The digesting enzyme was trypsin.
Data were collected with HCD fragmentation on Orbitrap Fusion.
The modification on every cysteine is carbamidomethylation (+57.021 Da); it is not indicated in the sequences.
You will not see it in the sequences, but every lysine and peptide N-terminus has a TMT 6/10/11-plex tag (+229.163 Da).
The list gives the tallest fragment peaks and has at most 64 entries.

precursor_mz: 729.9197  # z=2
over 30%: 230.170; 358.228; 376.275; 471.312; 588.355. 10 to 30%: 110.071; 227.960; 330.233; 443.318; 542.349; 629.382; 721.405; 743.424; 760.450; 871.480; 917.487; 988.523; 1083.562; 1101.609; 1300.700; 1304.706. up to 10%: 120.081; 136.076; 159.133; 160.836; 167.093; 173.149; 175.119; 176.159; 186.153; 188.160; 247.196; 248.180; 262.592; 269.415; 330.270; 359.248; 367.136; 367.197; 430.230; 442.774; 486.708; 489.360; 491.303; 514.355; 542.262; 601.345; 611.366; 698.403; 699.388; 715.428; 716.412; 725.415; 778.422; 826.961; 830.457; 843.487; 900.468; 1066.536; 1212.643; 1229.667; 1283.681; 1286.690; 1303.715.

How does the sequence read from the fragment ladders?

The uncharged mass of the precursor at m/z 729.9197 (2+) is 1457.825 Da.

Start at 19.018 (water plus a proton) and follow the y series from the C-terminus:
y1 376.275: +357.257 = K(+229.16)
y2 491.303: +115.028 = D
y3 588.355: +97.052 = P
y4 716.412: +128.057 = Q
y5 830.457: +114.045 = N
y6 917.487: +87.030 = S
y7 988.523: +71.036 = A
y8 1101.609: +113.086 = L/I
MH+ - last y ion: 357.22 = Q with the terminal +229.16

Beginning at a proton (1.007), read the b ions from the N-terminus:
b1 358.228: +357.221 = Q with the terminal +229.16
b2 471.312: +113.084 = L/I
b3 542.349: +71.037 = A
b4 629.382: +87.033 = S
b5 743.424: +114.042 = N
b6 871.480: +128.056 = Q
b8 1083.562: +212.082 = possibly D + P (order not shown)
Gap between the last b ion and the whole peptide (MH+, less water): 357.26 = K(+229.16)

The match is QIASNQPDK (calculated mass 1457.824 Da). The mass differences alone cannot distinguish L from I.

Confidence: 0.99
Assignments: 230.170 tag ion | 330.233 a1+ | 358.228 b1+ | 359.248 y1-NH3+ | 376.275 y1+ | 443.318 a2+ | 471.312 b2+ | 491.303 y2+ | 514.355 a3+ | 542.349 b3+ | 588.355 y3+ | 611.366 b4-H2O+ | 629.382 b4+ | 698.403 y4-H2O+ | 699.388 y4-NH3+ | 715.428 a5+ | 716.412 y4+ | 721.405 prec-NH3++ | 725.415 b5-H2O+ | 743.424 b5+ | 830.457 y5+ | 843.487 a6+ | 871.480 b6+ | 900.468 y6-NH3+ | 917.487 y6+ | 988.523 y7+ | 1066.536 b8-NH3+ | 1083.562 b8+ | 1101.609 y8+